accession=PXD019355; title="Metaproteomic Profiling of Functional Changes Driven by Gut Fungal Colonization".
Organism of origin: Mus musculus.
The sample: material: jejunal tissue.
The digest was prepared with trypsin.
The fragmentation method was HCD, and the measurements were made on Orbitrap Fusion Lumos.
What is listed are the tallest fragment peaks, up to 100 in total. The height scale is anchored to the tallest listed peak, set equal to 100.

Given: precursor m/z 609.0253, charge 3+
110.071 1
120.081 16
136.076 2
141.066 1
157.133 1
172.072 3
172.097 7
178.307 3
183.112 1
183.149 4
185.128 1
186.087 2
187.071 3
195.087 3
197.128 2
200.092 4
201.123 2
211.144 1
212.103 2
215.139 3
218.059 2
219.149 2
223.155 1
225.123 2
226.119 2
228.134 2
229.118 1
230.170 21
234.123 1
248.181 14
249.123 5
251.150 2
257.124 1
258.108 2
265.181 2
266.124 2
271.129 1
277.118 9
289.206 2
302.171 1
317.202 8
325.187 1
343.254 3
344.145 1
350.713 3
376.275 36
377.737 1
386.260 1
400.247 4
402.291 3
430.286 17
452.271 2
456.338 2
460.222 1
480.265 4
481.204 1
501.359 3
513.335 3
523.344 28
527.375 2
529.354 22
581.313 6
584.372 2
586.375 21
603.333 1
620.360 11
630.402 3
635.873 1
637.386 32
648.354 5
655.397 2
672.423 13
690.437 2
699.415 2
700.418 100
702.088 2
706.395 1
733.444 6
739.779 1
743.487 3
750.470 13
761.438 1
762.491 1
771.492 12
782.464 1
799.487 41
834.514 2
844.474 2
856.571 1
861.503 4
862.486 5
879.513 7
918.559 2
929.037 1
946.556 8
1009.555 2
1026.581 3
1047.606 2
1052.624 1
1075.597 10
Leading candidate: [TMT6plex]-SLVGNVFELNFK[TMT6plex] (confidence 0.99)
Modified residues: a TMT 6/10/11-plex tag on the N-terminus and a TMT 6/10/11-plex tag on K12 | Molecular formula: C80[13C]8H139N17[15N]2O22 | Theoretical neutral mass: 1824.0551 Da | Backbone bonds with an ion: 11 of 11 | Organism: Mus musculus | Precursor neutral mass: 1824.054 Da | Termini: one end was not made by the enzyme
Assigned peaks:
376.275	y1
523.344	y2
637.386	y3
750.470	y4
879.513	y5
1026.581	y6
317.202	b1
430.286	b2
529.354	b3
586.375	b4
700.418	b5
799.487	b6
946.556	b7
1075.597	b8
733.444	y4-NH3
861.503	y5-H2O
862.486	y5-NH3
1009.555	y6-NH3
782.464	b6-NH3
289.206	a1
402.291	a2
501.359	a3
672.423	a5
771.492	a6
918.559	a7
1047.606	a8
172.072	int. GN
228.134	int. LN
249.123	int. FE-CO
277.118	int. FE
120.081	imm. F
230.170	cleaved tag